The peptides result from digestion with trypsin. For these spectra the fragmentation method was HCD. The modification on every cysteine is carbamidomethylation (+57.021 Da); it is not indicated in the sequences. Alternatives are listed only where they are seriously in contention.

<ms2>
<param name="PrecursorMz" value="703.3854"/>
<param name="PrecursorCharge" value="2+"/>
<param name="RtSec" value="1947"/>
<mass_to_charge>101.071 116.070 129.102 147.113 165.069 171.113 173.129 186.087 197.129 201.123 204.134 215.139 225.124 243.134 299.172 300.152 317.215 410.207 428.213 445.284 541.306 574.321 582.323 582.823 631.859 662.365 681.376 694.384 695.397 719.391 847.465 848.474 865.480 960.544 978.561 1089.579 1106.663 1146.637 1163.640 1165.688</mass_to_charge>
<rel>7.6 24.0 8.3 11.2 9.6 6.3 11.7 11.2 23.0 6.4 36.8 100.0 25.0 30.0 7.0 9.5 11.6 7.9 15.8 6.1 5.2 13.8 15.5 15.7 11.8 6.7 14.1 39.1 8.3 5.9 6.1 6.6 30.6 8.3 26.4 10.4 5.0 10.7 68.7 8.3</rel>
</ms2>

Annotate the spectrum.
y1 = 147.11, y2 = 204.13, y3 = 317.22, y5 = 574.32, y7 = 865.48, y8 = 978.56, y10 = 1163.64, y10++ = 582.32, y11++ = 631.86, b2 = 243.13, b3 = 300.15, b4 = 428.21, y1-H2O = 129.10, y7-H2O = 847.47, y8-H2O = 960.54, b2-H2O = 225.12, b4-H2O = 410.21, a1 = 116.07, a2 = 215.14, parent-H2O++ = 694.38, internal-LG = 171.11, internal-GQ = 186.09, internal-GQL = 299.17, imm. Q = 101.07, y10++ iso1 = 582.82, y7-H2O iso1 = 848.47

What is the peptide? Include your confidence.
(ac)-TVGQLYKEQLGK
Posterior probability: 99%

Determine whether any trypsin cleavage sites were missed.
n = 1; after K7.

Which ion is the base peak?
The ion at m/z 215.139 is a2, corresponding to the first 2 residues (TV), charge 1+, minus CO.